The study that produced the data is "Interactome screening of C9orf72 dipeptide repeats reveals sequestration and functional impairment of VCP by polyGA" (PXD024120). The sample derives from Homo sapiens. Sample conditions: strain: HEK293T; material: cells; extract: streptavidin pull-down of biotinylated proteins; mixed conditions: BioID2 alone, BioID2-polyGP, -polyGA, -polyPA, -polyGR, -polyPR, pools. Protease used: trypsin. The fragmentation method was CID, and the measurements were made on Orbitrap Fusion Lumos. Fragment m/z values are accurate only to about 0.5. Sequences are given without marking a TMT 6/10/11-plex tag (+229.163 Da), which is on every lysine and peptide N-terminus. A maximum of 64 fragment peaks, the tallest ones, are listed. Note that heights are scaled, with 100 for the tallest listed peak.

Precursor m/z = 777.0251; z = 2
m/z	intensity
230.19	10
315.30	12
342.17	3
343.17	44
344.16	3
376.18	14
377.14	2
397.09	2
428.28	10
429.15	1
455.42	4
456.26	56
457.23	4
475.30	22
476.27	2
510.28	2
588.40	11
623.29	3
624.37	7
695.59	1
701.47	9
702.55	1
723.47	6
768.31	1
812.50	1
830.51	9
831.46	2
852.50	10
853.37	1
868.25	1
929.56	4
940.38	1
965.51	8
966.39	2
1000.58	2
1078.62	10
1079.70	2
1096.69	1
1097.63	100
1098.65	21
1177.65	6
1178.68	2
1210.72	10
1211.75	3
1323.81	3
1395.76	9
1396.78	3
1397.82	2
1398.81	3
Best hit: LIPAVELIVK (prob. 0.99)
Error: -0.8 ppm | Share of listed intensity explained: 87% | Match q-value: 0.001 | Organism: Homo sapiens | Neutral mass: 1552.036 Da | Termini: one end was not made by the enzyme
Fragment annotation: 376.18 y1 +K; 475.30 y2 +V; 588.40 y3 +I; 701.47 y4 +L; 830.51 y5 +E; 929.56 y6 +V; 1000.58 y7 +A; 1097.63 y8 +P; 1210.72 y9 +I; 343.17 b1 +L; 456.26 b2 +I; 624.37 b4 +PA; 723.47 b5 +V; 852.50 b6 +E; 965.51 b7 +L; 1078.62 b8 +I; 1177.65 b9 +V; 812.50 y5-H2O; 315.30 a1; 428.28 a2; 377.14 y1 M+1; 476.27 y2 M+1; 702.55 y4 M+1; 831.46 y5 M+1; 853.37 b6 M+1; 966.39 b7 M+1; 1098.65 y8 M+1; 1178.68 b9 M+1; 1211.75 y9 M+1